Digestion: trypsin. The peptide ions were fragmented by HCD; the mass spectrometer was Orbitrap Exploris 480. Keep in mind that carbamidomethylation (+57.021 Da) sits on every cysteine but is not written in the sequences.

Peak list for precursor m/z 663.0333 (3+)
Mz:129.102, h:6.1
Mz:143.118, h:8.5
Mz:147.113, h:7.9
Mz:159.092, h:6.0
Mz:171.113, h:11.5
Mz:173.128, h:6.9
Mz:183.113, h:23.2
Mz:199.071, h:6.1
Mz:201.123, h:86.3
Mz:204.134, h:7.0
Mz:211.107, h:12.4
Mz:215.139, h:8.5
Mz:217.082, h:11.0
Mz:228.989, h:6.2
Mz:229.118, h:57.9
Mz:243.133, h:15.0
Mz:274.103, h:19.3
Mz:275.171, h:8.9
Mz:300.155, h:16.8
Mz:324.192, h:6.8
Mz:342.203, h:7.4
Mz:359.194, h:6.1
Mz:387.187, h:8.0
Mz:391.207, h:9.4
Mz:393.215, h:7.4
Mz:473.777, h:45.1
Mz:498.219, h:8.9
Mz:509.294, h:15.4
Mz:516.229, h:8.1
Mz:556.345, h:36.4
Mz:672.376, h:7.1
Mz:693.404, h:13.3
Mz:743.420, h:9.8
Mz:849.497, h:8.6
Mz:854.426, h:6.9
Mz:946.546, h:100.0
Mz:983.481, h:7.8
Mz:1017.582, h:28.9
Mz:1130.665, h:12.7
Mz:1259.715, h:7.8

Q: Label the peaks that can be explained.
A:
ion	m/z
y1-H2O	129.102
internal-GL-CO	143.118
y1	147.113
internal-GL	171.113
internal-SE-H2O	199.071
a2	201.123
y2	204.134
b2-H2O	211.107
internal-LE-CO	215.139
internal-SE	217.082
b2	229.118
internal-LE	243.133
internal-SEG	274.103
y3	275.171
internal-EGL	300.155
b3-H2O	324.192
b3	342.203
internal-ISEG	387.187
internal-PGVH	391.207
y10++	473.777
y11++	509.294
y6	556.345
y7	693.404
y9	849.497
y10	946.546
y11	1017.582
y12	1130.665
y13	1259.715

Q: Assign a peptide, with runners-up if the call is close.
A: EVISEGLELAPGVHPALAGK (almost certain)